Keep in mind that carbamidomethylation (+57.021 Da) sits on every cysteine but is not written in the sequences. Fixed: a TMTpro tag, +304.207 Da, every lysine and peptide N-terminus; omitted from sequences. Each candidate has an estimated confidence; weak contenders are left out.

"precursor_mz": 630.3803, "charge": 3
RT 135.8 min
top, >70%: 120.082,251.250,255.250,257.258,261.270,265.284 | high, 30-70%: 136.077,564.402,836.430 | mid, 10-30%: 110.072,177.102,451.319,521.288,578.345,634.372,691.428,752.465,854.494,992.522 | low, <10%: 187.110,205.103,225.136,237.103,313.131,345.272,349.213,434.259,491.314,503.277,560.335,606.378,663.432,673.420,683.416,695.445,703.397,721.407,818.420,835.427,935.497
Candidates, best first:
* VSSLYVGSDLLK 0.99
PTMs: only the fixed ones | Calculated monoisotopic mass: 1888.1167 Da | Error: +1.3 ppm | Intensity explained: 16% | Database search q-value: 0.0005 | Order not shown by the fragments: V1-S2, V6-L10
Interpreted peaks: y1 = 451.319, y2 = 564.402, b2 = 491.314, b3 = 578.345, b4 = 691.428, b5 = 854.494, b3-H2O = 560.335, b4-H2O = 673.420, a4 = 663.432, Imm-Y = 136.077
Further peaks fit a co-eluting peptide: ESISDVGFGMLK [z=3] - b2 = 521.288, b3 = 634.372, y3 = 695.445, b4 = 721.407, y4 = 752.465, b5 = 836.430, b6 = 935.497, b7 = 992.522

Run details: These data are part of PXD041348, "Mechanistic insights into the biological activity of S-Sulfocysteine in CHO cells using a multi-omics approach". The sample analysed here came from Cricetulus griseus. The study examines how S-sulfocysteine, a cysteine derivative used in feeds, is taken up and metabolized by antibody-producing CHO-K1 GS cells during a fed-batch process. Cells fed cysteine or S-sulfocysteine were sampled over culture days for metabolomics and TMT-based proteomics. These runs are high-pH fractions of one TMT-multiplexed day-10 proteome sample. Enzyme: trypsin. Acquisition instrument: timsTOF Pro.